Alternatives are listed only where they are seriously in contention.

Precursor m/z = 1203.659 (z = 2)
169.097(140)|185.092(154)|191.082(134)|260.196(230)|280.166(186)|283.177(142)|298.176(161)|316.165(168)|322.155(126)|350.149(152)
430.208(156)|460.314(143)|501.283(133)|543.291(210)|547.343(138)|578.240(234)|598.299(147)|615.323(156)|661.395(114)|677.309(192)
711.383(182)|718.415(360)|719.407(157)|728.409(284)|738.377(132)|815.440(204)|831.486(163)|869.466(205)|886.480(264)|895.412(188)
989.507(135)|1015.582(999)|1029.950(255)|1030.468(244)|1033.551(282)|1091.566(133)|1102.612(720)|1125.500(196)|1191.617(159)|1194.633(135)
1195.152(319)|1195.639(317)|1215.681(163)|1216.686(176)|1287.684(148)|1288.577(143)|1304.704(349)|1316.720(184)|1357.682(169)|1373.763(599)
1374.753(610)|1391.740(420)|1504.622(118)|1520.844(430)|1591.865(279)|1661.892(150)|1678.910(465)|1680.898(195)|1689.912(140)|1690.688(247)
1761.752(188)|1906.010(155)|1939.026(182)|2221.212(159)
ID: [Carbamidomethyl]-KPAFNLSAFGTLSPSLGNSSILK
Confidence in the match: 70%
Alternative assignments: K[Carbamidomethyl]PAFNLSAFGTLSPSLGNSSILK - 20%
The doubt is over which residue is modified.
Species: Homo sapiens | Precursor neutral mass: 2405.303 Da
Interpreted peaks for the first candidate: 260.196 [y2+], 460.314 [y4+], 547.343 [y5+], 661.395 [y6+], 718.415 [y7+], 831.486 [y8+], 1015.582 [y10+], 1102.612 [y11+], 1215.681 [y12+], 1316.720 [y13+], 1373.763 [y14+], 1520.844 [y15+], 1591.865 [y16+], 1678.910 [y17+], 1906.010 [y19+], 2221.212 [y22+], 283.177 [b2+], 501.283 [b4+], 615.323 [b5+], 728.409 [b6+], 815.440 [b7+], 886.480 [b8+], 1033.551 [b9+], 1191.617 [b11+], 1304.704 [b12+], 1391.740 [b13+], 543.291 [y11-NH3++], 1661.892 [y17-NH3+], 598.299 [b5-NH3+], 711.383 [b6-NH3+], 869.466 [b8-NH3+], 1287.684 [b12-NH3+], 1194.633 [precursor-H2O++], 1195.152 [precursor-NH3++], 169.097 [int. PA], 185.092 [int. SP], 280.166 [int. LSP-H2O], 298.176 [int. LSP], 316.165 [int. PAF], 430.208 [int. PAFN], 1216.686 [y12+ M+1]

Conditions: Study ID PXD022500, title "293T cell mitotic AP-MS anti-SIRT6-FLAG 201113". Organism: Homo sapiens. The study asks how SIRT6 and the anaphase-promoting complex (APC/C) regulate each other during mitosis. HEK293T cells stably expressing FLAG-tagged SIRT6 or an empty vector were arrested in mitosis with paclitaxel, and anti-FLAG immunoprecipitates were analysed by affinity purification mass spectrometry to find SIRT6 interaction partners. Sample conditions: strain: HEK293T; material: cells; treatment: paclitaxel (mitotic arrest); time: mitosis; medium: DMEM with 10% fetal bovine serum; extract: anti-FLAG immunoprecipitation, in-gel digest. Digestion of the proteins employed trypsin. Mass spectrometer: Q Exactive HF. Fragmentation method: HCD.